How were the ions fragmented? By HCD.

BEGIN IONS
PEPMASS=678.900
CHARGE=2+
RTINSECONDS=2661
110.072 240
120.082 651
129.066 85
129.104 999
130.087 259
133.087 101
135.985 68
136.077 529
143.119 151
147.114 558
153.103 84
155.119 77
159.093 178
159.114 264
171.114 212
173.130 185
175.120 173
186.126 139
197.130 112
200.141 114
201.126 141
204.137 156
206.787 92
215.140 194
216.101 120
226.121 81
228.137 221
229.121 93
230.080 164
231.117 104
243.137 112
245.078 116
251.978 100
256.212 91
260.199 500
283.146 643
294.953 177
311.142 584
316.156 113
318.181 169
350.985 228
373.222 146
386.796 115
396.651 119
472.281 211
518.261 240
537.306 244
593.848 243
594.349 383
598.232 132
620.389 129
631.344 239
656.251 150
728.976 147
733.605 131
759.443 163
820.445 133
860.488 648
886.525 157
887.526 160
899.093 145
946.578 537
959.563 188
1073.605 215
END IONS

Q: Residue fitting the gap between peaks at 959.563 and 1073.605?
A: A difference of 114.042 is observed; it matches asparagine (N), residue mass 114.043.

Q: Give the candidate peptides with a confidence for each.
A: GLLNVTKIAENGK, 99%

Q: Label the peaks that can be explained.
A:
m/z 147.11: y1
m/z 204.14: y2
m/z 318.18: y3
m/z 518.26: y5
m/z 631.34: y6
m/z 759.44: y7
m/z 860.49: y8
m/z 959.56: y9
m/z 1073.61: y10
m/z 537.31: y10^2+
m/z 593.85: y11^2+
m/z 171.11: b2
m/z 129.10: y1-18
m/z 130.09: y1-17
m/z 186.13: y2-18
m/z 153.10: b2-18
m/z 143.12: a2

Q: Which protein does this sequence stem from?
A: Rho GTPase-activating protein 12 (ARHGAP12, Q8IWW6), residues 468 to 480.

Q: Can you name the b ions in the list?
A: b2.

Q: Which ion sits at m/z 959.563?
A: m/z 959.563 is labelled y9, which refers to the last 9 residues (VTKIAENGK), charge 1+.